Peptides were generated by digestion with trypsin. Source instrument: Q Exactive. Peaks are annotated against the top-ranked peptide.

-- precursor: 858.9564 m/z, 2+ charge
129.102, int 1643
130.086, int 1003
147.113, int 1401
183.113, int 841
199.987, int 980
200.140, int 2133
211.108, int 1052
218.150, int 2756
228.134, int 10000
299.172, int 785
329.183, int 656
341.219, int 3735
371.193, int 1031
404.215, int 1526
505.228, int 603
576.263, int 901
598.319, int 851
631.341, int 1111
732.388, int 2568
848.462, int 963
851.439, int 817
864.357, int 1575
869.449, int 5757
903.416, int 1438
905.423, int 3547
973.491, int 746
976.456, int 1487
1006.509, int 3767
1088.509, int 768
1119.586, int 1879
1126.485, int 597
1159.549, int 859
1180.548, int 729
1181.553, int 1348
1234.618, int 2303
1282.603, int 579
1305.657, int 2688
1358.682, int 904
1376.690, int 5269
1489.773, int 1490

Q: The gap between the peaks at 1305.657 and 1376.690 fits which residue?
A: A residue mass of 71.037, that of alanine (A), matches the observed gap of 71.033.

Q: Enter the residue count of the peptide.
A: Residue count: 16.

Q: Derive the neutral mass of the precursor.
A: Taking the proton mass 1.00728 off the m/z and then multiplying by 2 gives 1715.898 Da.

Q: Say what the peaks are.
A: y1 +K (147.113); y2 +A (218.150); y4 +GE (404.215); y6 +NI (631.341); y7 +T (732.388); y8 +H (869.449); y9 +H (1006.509); y10 +I (1119.586); y11 +D (1234.618); y12 +A (1305.657); y13 +A (1376.690); y14 +I (1489.773); b2 +LN (228.134); b3 +I (341.219); b6 +AAD (598.319); b8 +IH (848.462); y1-H2O (129.102); y1-NH3 (130.086); y3-H2O (329.183); y8-H2O (851.439); y13-H2O (1358.682); b2-NH3 (211.108); a2 (200.140); int(NIA) (299.172); int(IAAD) (371.193)

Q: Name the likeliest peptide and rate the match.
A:
1. LNIAADIHHTNIGEAK	very strong, 99%